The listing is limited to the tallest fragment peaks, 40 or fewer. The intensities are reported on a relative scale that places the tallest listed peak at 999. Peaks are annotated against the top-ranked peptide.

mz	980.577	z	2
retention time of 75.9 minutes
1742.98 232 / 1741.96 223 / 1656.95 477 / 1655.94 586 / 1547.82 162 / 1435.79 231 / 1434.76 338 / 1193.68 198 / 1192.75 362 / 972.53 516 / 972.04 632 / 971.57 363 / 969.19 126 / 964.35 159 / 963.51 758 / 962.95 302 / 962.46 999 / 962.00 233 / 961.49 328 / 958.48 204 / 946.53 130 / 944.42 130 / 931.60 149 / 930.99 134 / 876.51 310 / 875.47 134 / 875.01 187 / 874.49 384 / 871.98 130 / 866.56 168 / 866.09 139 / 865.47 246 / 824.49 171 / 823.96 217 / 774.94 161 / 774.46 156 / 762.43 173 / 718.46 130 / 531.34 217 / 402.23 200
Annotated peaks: prec-H2O 2+ = 972.04, b(12)-NH3 = 1655.94, prec-NH3 2+ = 972.53, b(12)-NH3 iso1 = 1656.95, y(12) 2+ = 874.49, y(7) = 1192.75, y(9) = 1434.76, y(12)-H2O 2+ = 865.47, y(9) iso1 = 1435.79, y(11) 2+ = 823.96, y(4) = 531.34, y(3) = 402.23, y(7) iso1 = 1193.68, y(10) = 1547.82, y(10) 2+ = 774.94, y(13) 2+ = 930.99, y(5)-NH3 = 946.53
Leading candidate: VLTVINQTQK(+304.21)ENLR
Posterior probability: 99%
Theoretical neutral mass: 1959.1420 Da; Share of listed intensity explained: 47%; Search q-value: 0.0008; From protein: Large ribosomal subunit protein uL29 (RPL35, P42766); Position in protein: 57-70; Observed mass: 1959.139 Da; Stretches of unproven order: N6-Q7, T8-K10, N12-R14

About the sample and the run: Sampled organism(s): Homo sapiens. Sample conditions: material: brain frontal lobe extract; clinical group: non-dementia postmortem; extract: streptavidin affinity capture eluate with biotinylated somatostatin peptide baits; mixed baits: SST28, SST14, SST14Δ7–10 control. The digesting enzyme was trypsin. Spectra were recorded on Orbitrap Fusion ETD using CID fragmentation. MS2 resolution: low (0.5 m/z tolerance).